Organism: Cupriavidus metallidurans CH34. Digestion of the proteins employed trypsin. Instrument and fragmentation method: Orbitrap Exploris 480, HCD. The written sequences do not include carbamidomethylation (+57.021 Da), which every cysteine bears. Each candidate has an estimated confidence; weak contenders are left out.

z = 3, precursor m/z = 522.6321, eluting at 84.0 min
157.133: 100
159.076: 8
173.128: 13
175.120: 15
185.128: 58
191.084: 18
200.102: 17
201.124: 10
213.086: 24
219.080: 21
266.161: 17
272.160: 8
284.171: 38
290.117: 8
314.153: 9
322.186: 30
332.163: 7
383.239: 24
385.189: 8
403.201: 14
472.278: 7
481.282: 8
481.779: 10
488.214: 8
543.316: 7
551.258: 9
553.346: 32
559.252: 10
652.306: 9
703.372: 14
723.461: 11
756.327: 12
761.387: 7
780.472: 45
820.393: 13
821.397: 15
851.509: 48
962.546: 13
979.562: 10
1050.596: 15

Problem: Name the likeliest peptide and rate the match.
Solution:
#1 LAISMAQAGGIGIVHK	high, 99%

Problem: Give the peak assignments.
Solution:
y2 284.171
y3 383.239
y5 553.346
y8 780.472
y9 851.509
y10 979.562
y11 1050.596
b2 185.128
y2-H2O 266.161
y10-NH3 962.546
y10-NH3(2+) 481.779
a2 157.133
IS-CO internal 173.128
SM-CO internal 191.084
AQ internal 200.102
IS internal 201.124
SM internal 219.080
AIS internal 272.160
SMA internal 290.117
ISM-H2O internal 314.153
ISM internal 332.163
AISM internal 403.201

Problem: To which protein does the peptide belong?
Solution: Inosine-5'-monophosphate dehydrogenase (guaB, Q1LND2), residues 56 to 71.